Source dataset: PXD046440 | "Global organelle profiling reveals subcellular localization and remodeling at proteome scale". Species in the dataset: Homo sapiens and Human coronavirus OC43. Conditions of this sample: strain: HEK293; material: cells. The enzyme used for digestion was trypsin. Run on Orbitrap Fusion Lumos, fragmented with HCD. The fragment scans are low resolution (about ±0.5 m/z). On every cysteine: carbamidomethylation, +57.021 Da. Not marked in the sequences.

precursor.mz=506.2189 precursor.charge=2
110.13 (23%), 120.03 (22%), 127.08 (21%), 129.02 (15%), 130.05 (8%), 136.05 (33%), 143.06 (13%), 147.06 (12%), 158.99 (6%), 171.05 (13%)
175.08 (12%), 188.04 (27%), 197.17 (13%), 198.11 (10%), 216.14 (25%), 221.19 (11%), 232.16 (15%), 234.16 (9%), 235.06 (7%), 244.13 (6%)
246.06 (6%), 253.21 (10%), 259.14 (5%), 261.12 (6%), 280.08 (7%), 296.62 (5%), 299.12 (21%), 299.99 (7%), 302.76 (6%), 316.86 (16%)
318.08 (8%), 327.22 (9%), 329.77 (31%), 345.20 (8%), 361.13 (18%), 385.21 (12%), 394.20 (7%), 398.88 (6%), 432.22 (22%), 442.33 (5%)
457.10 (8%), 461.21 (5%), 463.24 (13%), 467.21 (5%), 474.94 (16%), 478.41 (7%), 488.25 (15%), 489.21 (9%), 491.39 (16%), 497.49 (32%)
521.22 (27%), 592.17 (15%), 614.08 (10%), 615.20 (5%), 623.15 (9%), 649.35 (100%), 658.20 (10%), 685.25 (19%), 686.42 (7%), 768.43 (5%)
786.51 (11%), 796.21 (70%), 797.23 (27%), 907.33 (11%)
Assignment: NTFGCAGER - 0.99
PTMs: only the fixed ones
Elemental formula: C40H62N14O15S
Monoisotopic mass: 1010.4240 Da
Precursor mass error: -0.7 ppm
Bonds covered: 6 of 8
Protein: Protein FAM13A (FAM13A, O94988)
Fragment matches: Imm-F (120.03); y1 (175.08); a2 (188.04); b2 (216.14); y5²⁺ (296.62); b3-H2O (345.20); y3 (361.13); y7²⁺ (398.88); y4 (432.22); prec-H2O²⁺ (497.49); y5 (592.17); y6 (649.35); y7 (796.21); y7 M+1 (797.23)